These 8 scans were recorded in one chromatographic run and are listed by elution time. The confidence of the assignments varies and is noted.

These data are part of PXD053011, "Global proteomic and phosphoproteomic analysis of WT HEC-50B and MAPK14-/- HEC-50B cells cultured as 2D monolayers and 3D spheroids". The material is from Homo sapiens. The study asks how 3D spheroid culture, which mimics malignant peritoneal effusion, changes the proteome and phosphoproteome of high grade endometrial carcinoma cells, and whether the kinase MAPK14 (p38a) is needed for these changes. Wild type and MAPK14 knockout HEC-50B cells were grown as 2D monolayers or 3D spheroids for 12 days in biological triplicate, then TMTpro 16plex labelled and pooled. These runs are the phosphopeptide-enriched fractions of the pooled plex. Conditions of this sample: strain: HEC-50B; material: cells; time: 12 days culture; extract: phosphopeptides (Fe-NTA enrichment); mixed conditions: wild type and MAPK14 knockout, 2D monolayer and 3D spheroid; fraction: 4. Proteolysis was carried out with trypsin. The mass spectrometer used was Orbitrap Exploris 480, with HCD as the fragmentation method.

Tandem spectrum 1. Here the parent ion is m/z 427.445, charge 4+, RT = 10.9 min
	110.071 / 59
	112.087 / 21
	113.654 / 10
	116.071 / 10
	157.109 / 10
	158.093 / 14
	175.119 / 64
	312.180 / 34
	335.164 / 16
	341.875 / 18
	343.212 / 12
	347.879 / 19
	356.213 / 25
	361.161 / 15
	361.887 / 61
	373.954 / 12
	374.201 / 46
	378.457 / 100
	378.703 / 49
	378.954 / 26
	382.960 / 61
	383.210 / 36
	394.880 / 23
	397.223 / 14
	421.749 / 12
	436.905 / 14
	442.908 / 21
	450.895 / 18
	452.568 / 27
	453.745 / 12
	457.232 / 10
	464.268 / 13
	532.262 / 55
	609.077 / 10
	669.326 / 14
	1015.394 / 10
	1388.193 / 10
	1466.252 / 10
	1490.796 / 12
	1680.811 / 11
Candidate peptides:
- [TMTpro]-S[Phospho]RSRS[Phospho]HGYHR - 0.40
- [TMTpro]-SRS[Phospho]RS[Phospho]HGYHR - 0.15
- [TMTpro]-S[Phospho]RS[Phospho]RSHGYHR - 0.15
- other - 0.30
Assigned peaks under the best match: imm(H) = 110.071, imm(R-NH3) = 112.087, y1-H2O = 157.109, y1-NH3 = 158.093, y1 = 175.119, y2 = 312.180, y5^2 = 335.164, y3-H2O = 457.232, y4 = 532.262, y5 = 669.326

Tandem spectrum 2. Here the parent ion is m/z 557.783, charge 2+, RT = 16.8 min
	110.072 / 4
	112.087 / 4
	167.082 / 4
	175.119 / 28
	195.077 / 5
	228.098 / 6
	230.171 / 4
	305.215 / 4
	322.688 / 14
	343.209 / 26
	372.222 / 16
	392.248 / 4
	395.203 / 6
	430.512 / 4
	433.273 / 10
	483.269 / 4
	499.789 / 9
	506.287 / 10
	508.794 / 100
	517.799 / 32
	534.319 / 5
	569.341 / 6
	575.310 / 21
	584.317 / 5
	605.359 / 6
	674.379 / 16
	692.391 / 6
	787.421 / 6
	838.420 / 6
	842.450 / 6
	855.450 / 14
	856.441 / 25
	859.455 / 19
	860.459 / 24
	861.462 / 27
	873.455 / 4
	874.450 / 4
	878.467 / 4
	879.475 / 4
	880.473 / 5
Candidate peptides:
- [TMTpro]-QTAS[Phospho]PAR - 0.45
- other - 0.55
Assigned peaks: imm(R-NH3) = 112.087, y1 = 175.119, intact tag = 305.215, y3 = 343.209, b1 = 433.273, y5-H3PO4 = 483.269, p-H3PO4^2 = 508.794, b2 = 534.319, y6-H3PO4 = 584.317, b3 = 605.359, b4-H3PO4 = 674.379

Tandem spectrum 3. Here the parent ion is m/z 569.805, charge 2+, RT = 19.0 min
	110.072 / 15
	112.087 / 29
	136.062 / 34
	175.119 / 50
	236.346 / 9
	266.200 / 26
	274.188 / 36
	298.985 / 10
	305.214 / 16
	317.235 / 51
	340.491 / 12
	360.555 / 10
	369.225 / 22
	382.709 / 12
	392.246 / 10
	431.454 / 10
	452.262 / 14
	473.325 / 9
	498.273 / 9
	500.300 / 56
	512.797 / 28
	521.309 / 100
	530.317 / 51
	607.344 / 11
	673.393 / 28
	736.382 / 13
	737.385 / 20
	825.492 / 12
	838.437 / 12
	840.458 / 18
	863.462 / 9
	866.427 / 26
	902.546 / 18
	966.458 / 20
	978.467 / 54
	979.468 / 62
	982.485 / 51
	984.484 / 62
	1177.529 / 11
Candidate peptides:
- [TMTpro]-SSQEEVR - 0.70
- other - 0.30
Assigned peaks: imm(R-NH3) = 112.087, y1 = 175.119, y2 = 274.188, intact tag = 305.214, b1 = 392.246, b3 = 607.344, b4 = 736.382

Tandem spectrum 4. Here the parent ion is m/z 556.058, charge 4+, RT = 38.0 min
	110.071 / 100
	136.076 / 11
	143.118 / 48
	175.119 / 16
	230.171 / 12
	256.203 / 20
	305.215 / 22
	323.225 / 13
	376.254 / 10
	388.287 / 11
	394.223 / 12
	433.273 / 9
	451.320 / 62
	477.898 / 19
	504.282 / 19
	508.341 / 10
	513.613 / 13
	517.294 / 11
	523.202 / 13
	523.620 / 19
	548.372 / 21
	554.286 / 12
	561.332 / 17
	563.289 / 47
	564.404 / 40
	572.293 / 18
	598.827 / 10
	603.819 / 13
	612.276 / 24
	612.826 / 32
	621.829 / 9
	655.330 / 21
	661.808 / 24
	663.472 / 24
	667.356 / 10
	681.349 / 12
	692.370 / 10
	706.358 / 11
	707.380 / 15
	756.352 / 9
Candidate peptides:
- [TMTpro]-RQHS[Phospho]SQDVHVVLK[TMTpro] - 0.55
- [TMTpro]-RQHSS[Phospho]QDVHVVLK[TMTpro] - 0.35
Assigned peaks under the best match: imm(H) = 110.071, intact tag = 305.215, y1 = 451.320, b7-H3PO4^2 = 563.289, y2 = 564.404, b7^2 = 612.276, b8-H3PO4^2 = 612.826, b8^2 = 661.808, y3 = 663.472, b9-H3PO4^2 = 681.349

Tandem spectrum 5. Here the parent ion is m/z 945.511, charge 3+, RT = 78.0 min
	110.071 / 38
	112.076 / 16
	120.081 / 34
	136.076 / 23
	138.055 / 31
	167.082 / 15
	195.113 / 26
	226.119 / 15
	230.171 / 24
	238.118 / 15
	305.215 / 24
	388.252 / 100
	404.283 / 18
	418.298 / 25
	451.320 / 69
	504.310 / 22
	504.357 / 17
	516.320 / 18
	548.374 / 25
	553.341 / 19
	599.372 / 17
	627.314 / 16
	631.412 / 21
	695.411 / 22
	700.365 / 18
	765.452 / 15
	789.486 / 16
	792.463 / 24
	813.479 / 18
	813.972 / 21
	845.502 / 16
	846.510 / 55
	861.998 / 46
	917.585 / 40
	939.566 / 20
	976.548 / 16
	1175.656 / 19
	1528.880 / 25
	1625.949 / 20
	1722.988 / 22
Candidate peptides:
- [TMTpro]-T[Phospho]PPSFPTPPPWLK[TMTpro]PGELER - 0.55
- other - 0.45
Assigned peaks: imm(F) = 120.081, intact tag = 305.215, y6 = 700.365, y11^2 = 813.479, y12^2 = 861.998, y10 = 1528.880, y11 = 1625.949, y12 = 1722.988

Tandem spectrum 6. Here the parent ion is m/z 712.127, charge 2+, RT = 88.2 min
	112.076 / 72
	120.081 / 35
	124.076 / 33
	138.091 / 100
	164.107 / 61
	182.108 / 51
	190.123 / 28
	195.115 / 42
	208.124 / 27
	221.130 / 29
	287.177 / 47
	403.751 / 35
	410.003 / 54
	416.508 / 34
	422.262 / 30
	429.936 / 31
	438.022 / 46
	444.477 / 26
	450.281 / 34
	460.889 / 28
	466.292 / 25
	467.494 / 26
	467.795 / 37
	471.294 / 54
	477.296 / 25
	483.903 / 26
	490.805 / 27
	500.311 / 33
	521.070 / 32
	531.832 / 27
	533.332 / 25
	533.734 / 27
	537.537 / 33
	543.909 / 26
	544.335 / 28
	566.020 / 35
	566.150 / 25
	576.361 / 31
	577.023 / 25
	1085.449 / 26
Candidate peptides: not identified

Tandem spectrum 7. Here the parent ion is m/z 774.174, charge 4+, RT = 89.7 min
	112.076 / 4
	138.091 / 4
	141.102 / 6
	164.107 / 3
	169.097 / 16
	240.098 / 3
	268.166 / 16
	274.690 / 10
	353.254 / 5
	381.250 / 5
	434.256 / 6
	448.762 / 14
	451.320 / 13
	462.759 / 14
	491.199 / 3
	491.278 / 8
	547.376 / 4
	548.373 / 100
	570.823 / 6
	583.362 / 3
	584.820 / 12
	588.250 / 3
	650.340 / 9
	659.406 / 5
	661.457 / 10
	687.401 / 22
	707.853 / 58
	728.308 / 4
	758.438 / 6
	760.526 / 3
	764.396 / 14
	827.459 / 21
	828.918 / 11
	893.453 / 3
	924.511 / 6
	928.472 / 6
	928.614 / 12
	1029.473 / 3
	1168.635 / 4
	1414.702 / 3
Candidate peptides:
- [TMTpro]-EGPVAS[Phospho]PPFMDLEQAVLPAVIPK[TMTpro] - 0.99
Assigned peaks: internal-PA-CO = 141.102, internal-PA = 169.097, internal-PVA = 268.166, y2^2 = 274.690, internal-AVLP = 381.250, b1 = 434.256, y1 = 451.320, internal-PFMD = 491.199, b2 = 491.278, y2 = 548.373, internal-PPFMD = 588.250, a4 = 659.406, y3 = 661.457, b4 = 687.401, b5 = 758.438, y4 = 760.526, b6-H3PO4 = 827.459, b7-H3PO4 = 924.511, y6 = 928.614, b11-H3PO4 = 1414.702

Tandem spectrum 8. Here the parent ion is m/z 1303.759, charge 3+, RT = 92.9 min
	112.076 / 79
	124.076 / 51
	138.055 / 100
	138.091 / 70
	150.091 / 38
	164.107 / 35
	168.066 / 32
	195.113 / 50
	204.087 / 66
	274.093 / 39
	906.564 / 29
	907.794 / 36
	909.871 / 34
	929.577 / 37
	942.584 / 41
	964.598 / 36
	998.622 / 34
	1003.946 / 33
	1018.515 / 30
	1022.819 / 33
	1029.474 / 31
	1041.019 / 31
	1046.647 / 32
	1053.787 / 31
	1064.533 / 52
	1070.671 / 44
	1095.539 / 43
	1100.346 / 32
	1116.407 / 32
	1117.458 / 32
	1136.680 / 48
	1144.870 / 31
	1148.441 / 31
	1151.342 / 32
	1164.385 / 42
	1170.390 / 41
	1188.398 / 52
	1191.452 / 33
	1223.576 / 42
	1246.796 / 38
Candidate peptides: unknown